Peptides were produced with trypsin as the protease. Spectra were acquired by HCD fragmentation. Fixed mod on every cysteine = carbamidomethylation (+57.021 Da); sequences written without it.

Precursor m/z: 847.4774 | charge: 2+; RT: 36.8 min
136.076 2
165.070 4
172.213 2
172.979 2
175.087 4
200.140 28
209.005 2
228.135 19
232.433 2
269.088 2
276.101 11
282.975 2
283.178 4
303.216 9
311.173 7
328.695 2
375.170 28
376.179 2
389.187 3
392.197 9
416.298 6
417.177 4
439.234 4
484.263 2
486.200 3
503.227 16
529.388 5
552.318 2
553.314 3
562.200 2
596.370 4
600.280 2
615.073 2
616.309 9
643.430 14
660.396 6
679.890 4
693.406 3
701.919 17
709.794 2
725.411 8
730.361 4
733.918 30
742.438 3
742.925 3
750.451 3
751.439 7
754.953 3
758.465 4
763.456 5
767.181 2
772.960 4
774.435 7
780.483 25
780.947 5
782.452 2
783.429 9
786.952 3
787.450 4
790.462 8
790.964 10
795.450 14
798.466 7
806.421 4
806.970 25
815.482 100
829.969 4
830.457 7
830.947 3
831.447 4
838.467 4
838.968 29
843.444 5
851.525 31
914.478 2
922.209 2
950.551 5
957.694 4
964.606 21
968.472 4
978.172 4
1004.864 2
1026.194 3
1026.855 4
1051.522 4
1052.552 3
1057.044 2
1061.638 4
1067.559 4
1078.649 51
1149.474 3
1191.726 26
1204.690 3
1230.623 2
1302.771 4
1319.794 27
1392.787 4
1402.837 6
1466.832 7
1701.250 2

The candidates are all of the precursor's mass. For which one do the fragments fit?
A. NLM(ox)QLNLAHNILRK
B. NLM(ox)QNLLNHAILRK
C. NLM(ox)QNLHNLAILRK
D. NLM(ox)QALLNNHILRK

Option A. Matches (b and y ions) = 24 for A, 18 for B, 16 for C and 16 for D.

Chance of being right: 0.99
Peak assignments: parent-CH4SO++ (815.482), y9 (1078.649), y7 (851.525), y12++ (733.918), parent-NH3++ (838.968), a2 (200.140), b3 (375.170), y11 (1319.794), y10 (1191.726), y6 (780.483), y8 (964.606), b2 (228.135), y12-CH4SO++ (701.919), b4 (503.227), y5 (643.430), internal M(ox)Q (276.101), y13++ iso1 (790.964), b5 (616.309), y2 (303.216), y12-NH3++ (725.411), y13++ (790.462), y12 (1466.832), b13++ (774.435), b3-CH4SO (311.173), y11++ (660.396), y3 (416.298), y12-CH4SO (1402.837), y4 (529.388), y6-NH3 (763.456), b7 (843.444), y9-NH3 (1061.638), b6 (730.361), y13-CH4SO++ (758.465), y10++ (596.370), b9 (1051.522), y11-NH3 (1302.771), b4-CH4SO (439.234), parent-H2O++ (838.467), b4-NH3 (486.200), internal LM(ox)Q (389.187), b5-CH4SO (552.318), b8 (914.478)